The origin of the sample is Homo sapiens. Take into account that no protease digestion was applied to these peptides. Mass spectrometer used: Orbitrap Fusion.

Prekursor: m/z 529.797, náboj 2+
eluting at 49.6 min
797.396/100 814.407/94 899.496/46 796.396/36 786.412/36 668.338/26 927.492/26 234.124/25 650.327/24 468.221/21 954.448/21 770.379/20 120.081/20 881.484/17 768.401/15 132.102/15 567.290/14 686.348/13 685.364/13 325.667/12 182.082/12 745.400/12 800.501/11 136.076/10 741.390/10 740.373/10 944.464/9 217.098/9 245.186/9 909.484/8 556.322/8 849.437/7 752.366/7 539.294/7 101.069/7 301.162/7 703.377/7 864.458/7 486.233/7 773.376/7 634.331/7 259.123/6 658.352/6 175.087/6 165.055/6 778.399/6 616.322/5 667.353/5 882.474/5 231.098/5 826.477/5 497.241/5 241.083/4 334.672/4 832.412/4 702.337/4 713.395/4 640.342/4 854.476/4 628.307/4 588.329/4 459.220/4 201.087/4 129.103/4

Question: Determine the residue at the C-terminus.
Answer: Leucine or isoleucine, L/I.

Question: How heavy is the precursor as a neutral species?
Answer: Using (m/z − 1.00728) × 2, the mass is 1057.579 Da.

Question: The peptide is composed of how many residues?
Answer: It has 9 residues.

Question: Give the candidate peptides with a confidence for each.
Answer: EEARVTQLI (prob. 99%)

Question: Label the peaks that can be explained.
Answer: 814.407 (b7) | 899.496 (a8) | 796.396 (b7-H2O) | 786.412 (a7) | 668.338 (b6-H2O) | 927.492 (b8) | 468.221 (b4-H2O) | 132.102 (y1) | 567.290 (b5-H2O) | 686.348 (b6) | 800.501 (y7) | 245.186 (y2) | 909.484 (b8-H2O) | 486.233 (b4) | 658.352 (a6) | 231.098 (a2) | 241.083 (b2-H2O) | 334.672 (b6-H2O++)
Likely interfering peptide: NFGSRPFAY, 2+, precursor 529.76. Ions: 182.082 (y1) | 497.241 (y4) | 740.373 (y6) | 797.396 (y7) | 944.464 (y8)